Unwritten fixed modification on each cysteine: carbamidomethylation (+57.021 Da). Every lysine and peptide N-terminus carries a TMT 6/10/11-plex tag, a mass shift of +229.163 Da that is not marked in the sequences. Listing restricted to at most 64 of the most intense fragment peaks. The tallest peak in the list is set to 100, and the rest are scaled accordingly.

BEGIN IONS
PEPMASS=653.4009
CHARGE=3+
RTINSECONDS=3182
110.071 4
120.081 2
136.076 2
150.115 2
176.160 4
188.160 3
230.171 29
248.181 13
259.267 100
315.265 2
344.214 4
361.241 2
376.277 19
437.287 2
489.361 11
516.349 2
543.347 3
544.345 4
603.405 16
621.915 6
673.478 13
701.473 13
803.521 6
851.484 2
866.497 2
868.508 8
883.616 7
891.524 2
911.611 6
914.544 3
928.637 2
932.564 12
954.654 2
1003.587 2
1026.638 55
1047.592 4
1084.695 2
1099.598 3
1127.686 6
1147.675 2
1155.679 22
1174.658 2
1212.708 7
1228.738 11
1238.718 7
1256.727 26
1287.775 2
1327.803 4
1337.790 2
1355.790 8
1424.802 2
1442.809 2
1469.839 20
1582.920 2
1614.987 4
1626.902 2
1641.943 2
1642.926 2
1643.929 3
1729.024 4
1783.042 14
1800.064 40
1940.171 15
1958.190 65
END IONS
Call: NKPLDETVNLK - 99%
Calculated monoisotopic mass: 1957.1817 Da | Mass error: -0.4 ppm | Share of listed intensity explained: 57%
Interpreted peaks:
- tag ion, 230.171
- b1, 344.214
- y1, 376.277
- y2, 489.361
- y3, 603.405
- a2, 673.478
- b2, 701.473
- y5, 803.521
- a4, 883.616
- b4, 911.611
- y6, 932.564
- b5, 1026.638
- y7, 1047.592
- a6, 1127.686
- b6, 1155.679
- a7, 1228.738
- b7-H2O, 1238.718
- b7, 1256.727
- a8, 1327.803
- b8-H2O, 1337.790
- b8, 1355.790
- b9, 1469.839
- b10, 1582.920
- y10, 1614.987
- parent, 1958.190

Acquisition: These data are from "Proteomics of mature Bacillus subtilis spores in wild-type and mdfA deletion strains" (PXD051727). The sample was sourced from Bacillus subtilis PY79. The sample was digested using trypsin. Mass spectrometer: Orbitrap Fusion.